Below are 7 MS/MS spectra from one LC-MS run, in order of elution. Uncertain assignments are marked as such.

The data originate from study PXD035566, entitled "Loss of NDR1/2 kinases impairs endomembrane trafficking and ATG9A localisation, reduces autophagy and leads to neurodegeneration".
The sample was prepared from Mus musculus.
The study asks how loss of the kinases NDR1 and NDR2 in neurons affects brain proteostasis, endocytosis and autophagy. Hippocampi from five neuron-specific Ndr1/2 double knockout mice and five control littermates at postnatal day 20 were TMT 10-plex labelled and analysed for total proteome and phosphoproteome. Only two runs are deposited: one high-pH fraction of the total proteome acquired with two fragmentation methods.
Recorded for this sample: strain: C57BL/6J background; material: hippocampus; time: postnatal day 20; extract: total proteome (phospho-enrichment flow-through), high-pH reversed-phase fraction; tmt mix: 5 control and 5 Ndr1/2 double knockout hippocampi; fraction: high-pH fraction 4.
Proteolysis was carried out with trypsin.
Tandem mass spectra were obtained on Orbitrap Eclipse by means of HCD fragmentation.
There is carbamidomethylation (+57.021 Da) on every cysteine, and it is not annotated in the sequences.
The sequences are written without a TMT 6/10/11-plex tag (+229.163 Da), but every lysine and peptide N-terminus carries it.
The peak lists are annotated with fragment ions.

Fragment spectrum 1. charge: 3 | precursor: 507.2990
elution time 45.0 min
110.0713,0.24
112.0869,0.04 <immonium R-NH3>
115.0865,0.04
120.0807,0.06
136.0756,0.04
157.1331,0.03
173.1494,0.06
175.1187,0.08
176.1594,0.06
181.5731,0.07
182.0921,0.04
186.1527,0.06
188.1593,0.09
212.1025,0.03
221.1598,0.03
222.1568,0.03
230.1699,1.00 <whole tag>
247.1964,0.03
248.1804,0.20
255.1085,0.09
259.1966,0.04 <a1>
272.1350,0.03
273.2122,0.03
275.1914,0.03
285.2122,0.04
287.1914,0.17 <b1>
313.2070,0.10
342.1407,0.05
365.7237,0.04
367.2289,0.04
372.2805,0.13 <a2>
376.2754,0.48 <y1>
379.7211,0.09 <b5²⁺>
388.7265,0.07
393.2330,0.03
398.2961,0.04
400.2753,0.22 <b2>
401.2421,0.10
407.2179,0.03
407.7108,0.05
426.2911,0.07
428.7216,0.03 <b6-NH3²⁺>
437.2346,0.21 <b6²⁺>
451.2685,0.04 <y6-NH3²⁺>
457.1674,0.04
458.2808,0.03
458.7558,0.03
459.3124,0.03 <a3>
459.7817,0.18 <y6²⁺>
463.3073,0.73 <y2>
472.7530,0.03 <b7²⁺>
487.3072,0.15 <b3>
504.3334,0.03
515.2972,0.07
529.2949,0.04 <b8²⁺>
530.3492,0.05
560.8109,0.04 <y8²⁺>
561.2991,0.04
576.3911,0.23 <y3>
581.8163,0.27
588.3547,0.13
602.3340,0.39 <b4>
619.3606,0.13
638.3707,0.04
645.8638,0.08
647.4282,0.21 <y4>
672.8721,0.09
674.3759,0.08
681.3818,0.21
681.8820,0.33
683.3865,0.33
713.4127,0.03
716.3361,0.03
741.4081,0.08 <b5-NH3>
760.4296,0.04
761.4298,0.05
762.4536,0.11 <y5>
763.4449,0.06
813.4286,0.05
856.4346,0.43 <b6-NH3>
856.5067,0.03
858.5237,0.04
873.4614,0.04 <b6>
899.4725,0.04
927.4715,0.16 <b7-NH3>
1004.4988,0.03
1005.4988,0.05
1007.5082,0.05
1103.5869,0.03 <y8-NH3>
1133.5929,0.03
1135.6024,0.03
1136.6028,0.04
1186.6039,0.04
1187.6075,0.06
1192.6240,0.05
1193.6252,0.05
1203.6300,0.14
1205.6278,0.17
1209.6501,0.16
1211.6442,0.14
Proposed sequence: GISDRDALSK, very high, 99%
PTMs: only the fixed ones; Elemental formula: C59[13C]8H116N16[15N]2O21; Error: -1.3 ppm; From protein: Copine-4 (Cpne4, Q8BLR2); Position in protein: 34-43

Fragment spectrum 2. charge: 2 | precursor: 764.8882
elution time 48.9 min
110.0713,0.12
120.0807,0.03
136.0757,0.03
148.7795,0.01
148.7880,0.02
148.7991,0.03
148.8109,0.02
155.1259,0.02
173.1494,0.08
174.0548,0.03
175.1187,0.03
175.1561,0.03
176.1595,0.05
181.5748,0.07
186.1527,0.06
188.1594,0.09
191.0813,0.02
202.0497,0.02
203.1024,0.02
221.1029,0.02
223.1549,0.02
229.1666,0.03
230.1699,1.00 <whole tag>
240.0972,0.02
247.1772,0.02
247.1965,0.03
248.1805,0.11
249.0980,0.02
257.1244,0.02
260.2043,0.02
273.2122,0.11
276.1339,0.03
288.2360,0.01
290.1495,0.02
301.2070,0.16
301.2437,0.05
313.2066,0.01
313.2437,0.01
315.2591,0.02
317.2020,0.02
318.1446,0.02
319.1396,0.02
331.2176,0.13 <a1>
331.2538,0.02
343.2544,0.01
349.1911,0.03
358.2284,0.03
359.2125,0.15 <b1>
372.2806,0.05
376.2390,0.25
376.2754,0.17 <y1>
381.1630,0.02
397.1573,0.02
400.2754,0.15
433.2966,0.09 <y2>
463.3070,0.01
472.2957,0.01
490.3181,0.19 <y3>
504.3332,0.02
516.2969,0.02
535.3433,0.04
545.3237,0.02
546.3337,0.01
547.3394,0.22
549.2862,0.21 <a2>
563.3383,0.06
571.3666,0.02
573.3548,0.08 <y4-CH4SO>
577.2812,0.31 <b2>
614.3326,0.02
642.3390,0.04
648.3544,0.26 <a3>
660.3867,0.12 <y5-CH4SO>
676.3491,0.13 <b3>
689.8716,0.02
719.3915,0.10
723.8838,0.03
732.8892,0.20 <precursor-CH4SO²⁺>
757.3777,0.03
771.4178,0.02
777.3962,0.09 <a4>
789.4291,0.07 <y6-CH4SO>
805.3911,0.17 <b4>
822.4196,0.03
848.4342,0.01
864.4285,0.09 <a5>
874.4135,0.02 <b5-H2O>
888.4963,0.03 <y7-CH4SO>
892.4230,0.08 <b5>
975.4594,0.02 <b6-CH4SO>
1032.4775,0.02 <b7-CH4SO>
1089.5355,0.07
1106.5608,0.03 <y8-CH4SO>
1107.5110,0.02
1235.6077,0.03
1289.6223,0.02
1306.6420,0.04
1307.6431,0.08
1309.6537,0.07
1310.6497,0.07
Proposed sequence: EW(+31.99)VESM(+15.99)GGK, high, 90%
PTMs: dioxidation on W2 and oxidation on M6; Elemental formula: C60[13C]8H107N13[15N]2O22S; Error: -1.7 ppm; From protein: Hsc70-interacting protein (St13, Q99L47); Position in protein: 33-41

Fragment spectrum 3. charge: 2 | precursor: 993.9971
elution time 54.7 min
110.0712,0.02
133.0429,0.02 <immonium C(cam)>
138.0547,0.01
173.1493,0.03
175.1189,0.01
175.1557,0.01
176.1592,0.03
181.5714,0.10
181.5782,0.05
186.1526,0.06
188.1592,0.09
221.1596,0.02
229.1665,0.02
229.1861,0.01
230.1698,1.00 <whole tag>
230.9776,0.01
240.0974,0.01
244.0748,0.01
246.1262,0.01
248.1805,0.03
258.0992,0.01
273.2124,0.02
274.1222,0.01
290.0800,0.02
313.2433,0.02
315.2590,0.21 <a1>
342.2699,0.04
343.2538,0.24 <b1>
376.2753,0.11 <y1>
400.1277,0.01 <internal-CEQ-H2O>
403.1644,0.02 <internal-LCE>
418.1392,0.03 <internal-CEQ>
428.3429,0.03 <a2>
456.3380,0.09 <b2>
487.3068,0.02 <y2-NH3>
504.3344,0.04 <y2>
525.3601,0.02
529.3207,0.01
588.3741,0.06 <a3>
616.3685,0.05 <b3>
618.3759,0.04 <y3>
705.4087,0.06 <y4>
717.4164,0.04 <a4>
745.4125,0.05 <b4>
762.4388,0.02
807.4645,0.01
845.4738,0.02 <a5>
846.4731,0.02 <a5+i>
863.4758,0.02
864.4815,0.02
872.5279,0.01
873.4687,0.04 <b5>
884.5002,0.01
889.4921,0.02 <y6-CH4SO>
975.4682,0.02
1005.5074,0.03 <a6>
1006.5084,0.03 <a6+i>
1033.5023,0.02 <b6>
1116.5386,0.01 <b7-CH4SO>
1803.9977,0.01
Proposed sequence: ILCEQCM(+15.99)TSNQK picked at isotope +1, very high, 99%
PTMs: oxidation on M7; Elemental formula: C75[13C]8H142N20[15N]2O27S3; From protein: Transcriptional repressor p66-beta (Gatad2b, Q8VHR5); Position in protein: 440-451

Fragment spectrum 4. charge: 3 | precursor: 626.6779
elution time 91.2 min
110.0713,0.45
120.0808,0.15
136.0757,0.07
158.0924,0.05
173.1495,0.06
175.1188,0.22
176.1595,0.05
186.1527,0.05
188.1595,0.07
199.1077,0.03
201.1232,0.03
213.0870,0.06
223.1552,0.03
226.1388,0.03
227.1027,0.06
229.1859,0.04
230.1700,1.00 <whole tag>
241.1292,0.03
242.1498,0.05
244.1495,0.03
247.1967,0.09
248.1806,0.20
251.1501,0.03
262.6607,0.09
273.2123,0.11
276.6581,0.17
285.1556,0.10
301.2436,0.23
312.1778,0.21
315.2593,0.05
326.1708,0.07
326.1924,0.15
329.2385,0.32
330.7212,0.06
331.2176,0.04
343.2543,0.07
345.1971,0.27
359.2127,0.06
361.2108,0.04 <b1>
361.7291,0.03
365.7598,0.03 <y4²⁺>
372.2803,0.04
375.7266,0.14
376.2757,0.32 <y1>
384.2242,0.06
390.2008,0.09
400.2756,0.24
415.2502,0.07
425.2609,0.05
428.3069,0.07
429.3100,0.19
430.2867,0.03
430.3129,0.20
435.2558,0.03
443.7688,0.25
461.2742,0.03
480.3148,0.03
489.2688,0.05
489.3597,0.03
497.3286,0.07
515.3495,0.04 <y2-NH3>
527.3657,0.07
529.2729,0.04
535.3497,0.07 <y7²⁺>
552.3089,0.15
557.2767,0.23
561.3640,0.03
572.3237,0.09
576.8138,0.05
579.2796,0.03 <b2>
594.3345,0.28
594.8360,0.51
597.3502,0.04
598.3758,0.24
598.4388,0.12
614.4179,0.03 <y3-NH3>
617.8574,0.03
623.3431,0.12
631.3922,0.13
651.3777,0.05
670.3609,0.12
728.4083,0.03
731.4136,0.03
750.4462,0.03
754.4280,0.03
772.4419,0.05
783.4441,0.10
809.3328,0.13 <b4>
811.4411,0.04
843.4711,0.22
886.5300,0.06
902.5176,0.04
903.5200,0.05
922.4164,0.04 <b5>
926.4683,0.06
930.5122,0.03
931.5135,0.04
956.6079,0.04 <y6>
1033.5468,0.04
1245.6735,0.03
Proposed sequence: MW(+31.99)DDLPEVVRK, low, 40%

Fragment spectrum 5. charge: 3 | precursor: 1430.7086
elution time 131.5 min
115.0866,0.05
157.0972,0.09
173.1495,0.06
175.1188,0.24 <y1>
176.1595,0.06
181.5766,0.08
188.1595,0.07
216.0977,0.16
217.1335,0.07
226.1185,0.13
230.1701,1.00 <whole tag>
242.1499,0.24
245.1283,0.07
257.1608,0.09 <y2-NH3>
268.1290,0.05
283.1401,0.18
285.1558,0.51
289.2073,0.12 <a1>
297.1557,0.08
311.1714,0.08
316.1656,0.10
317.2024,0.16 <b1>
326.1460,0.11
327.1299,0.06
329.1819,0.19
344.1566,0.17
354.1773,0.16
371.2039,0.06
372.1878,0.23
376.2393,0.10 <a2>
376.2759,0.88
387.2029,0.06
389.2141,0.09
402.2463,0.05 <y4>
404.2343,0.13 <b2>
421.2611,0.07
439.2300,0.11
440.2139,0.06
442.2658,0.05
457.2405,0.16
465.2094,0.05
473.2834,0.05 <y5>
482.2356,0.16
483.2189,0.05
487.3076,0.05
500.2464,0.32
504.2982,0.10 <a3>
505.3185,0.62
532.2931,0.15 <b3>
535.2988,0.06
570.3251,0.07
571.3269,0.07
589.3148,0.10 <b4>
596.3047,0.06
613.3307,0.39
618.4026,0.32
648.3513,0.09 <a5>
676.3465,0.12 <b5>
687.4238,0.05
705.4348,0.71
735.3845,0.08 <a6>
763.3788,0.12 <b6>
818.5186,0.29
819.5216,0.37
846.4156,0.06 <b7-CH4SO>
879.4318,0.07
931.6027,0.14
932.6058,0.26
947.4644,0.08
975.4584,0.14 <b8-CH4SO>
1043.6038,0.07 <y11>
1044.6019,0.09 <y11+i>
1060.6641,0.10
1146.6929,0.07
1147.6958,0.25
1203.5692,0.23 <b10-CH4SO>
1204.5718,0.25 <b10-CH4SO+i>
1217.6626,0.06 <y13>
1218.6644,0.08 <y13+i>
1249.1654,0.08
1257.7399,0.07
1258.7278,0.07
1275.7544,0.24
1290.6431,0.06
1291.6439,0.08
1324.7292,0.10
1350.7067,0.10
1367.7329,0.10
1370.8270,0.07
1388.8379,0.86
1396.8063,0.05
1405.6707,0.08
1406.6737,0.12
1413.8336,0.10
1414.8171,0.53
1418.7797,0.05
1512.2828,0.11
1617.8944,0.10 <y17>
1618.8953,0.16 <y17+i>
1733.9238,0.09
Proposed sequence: SSQGSSM(+15.99)EIDPQATEPGQLRPDDSLTVSSPFAAAIAGAVR picked at isotope +1, low, 55%; SSQGSSM(+15.99)EIDPQATEPGQ(+0.98)LRPDDSLTVSSPFAAAIAGAVR, very low, 15%; SSQGSSMEIDPQATEP(+15.99)GQLRPDDSLTVSSPFAAAIAGAVR picked at isotope +1, very low, 10%; SSQGSSM(+15.99)EIDPQ(+0.98)ATEPGQLRPDDSLTVSSPFAAAIAGAVR, very low, 5%
From protein: SH3 and multiple ankyrin repeat domains protein 2 (Shank2, Q80Z38); Position in protein: 673-712

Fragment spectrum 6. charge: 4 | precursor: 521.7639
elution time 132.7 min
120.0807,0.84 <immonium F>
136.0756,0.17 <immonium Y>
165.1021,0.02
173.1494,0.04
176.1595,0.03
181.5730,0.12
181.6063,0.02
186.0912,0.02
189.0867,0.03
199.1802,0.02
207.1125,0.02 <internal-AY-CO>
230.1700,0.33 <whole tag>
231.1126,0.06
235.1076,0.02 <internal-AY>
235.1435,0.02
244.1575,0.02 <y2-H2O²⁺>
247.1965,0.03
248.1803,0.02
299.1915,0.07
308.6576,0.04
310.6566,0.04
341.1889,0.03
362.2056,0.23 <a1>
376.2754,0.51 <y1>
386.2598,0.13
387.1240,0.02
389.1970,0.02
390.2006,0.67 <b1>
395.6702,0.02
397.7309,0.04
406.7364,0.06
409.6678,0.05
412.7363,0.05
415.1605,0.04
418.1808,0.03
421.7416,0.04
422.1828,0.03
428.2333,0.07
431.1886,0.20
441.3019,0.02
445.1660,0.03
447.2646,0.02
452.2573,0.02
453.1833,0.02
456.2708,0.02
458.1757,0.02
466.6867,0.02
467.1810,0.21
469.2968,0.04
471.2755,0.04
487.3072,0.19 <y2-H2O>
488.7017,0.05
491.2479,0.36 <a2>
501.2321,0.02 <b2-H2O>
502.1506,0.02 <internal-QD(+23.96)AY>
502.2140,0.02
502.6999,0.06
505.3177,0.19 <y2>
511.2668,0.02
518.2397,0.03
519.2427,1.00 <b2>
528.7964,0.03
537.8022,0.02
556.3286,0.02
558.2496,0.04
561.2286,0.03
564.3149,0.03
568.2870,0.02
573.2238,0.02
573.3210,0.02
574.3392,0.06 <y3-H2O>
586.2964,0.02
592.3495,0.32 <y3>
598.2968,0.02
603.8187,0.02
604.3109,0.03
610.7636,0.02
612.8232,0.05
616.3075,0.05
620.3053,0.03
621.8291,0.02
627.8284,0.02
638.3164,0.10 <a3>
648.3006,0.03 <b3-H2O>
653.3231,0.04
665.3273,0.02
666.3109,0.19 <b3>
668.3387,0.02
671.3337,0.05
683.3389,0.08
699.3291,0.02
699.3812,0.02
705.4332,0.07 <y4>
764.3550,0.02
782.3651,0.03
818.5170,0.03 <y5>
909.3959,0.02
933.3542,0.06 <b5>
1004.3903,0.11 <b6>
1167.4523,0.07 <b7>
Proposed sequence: CEFQDAYVLLSEK and an aluminium ion in place of three protons (+23.958 Da), position not fixed by the fragments, high, 90%
From protein: 60 kDa heat shock protein, mitochondrial (Hspd1, P63038); Position in protein: 237-249

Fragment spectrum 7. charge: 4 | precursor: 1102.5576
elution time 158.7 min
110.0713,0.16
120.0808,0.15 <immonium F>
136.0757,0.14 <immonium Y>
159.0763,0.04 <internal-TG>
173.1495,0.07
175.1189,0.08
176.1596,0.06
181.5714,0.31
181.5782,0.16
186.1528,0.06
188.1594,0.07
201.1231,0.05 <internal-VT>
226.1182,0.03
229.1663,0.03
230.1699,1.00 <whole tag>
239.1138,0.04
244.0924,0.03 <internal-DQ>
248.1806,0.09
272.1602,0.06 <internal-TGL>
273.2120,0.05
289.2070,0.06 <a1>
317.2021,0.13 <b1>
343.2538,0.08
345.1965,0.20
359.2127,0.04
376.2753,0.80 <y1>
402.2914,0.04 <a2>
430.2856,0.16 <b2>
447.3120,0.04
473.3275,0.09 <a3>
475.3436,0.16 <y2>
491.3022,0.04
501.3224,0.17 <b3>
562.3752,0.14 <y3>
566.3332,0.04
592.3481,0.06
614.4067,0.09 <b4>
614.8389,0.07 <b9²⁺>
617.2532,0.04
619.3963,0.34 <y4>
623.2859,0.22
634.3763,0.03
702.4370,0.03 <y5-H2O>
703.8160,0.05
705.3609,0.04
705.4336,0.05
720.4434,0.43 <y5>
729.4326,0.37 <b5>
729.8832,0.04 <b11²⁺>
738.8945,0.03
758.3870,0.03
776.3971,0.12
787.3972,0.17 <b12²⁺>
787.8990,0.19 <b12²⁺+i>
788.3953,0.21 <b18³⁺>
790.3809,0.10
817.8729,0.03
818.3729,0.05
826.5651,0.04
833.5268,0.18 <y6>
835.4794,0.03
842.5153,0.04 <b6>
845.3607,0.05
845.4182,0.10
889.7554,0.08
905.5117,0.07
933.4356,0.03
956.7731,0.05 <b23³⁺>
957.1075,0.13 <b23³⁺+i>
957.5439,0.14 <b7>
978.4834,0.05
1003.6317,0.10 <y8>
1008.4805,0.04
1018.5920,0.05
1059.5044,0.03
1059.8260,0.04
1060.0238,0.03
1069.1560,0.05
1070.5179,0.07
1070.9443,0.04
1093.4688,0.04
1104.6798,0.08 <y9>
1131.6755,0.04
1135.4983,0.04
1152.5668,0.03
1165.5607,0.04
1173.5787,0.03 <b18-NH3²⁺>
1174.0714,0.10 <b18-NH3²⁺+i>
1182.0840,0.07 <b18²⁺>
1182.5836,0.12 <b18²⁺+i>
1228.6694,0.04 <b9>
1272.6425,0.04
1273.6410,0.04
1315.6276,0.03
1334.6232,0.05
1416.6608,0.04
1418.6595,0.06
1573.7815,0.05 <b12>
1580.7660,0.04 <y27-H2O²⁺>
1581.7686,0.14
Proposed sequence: SLALDIDRDTEDQNRYLDGMDSDFTSVTGLLTGSVK picked at isotope +1, very high, 98%
PTMs: only the fixed ones; Elemental formula: C182[13C]8H307N47[15N]2O68S